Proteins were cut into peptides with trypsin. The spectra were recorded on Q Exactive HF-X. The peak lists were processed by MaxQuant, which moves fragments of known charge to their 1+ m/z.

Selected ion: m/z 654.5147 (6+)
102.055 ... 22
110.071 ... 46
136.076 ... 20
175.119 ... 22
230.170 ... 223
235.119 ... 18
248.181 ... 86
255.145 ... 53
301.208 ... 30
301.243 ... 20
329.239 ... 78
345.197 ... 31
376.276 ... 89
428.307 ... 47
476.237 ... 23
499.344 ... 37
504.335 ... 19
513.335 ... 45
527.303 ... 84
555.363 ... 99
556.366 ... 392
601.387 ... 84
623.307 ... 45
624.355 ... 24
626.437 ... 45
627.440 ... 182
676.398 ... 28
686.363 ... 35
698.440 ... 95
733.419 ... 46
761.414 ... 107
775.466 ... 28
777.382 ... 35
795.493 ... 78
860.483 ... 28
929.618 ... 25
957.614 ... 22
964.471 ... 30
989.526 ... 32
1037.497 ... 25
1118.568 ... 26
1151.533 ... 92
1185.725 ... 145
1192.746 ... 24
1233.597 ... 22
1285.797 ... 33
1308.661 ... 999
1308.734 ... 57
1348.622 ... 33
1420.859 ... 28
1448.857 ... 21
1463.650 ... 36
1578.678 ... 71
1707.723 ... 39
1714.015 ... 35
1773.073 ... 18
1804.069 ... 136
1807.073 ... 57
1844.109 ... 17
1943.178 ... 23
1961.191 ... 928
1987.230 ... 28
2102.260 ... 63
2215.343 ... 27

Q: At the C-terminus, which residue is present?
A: Lysine (K).

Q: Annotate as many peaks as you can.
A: 376.276: y1, 504.335: y2, 601.387: y3, 698.440: y4, 795.493: y5, 1987.230: y11, 2102.260: y12, 2215.343: y13, 301.208: b1, 527.303: b3, 624.355: b4, 761.414: b5, 860.483: b6, 989.526: b7, 1118.568: b8, 1233.597: b9, 1348.622: b10, 1463.650: b11, 1578.678: b12, 1707.723: b13, 733.419: a5, 102.055: immonium E, 110.071: immonium H, 136.076: immonium Y, 230.170: whole tag

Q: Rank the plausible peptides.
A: (+229.16)-APEPHVEEDDDDELDSK(+229.16)LNYK(+229.16)PPPQK(+229.16) [secure, 99%]

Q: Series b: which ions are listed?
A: b1, b3, b4, b5, b6, b7, b8, b9, b10, b11, b12 and b13.

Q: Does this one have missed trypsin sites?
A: The sequence shows 1: after K17.

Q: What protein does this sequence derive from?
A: Rho GDP-dissociation inhibitor 2 (ARHGDIB, P52566), residues 5 to 30.

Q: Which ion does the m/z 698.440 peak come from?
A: The peak at m/z 698.440 comes from y4, that is, the last 4 residues (PPQK), charge 1+.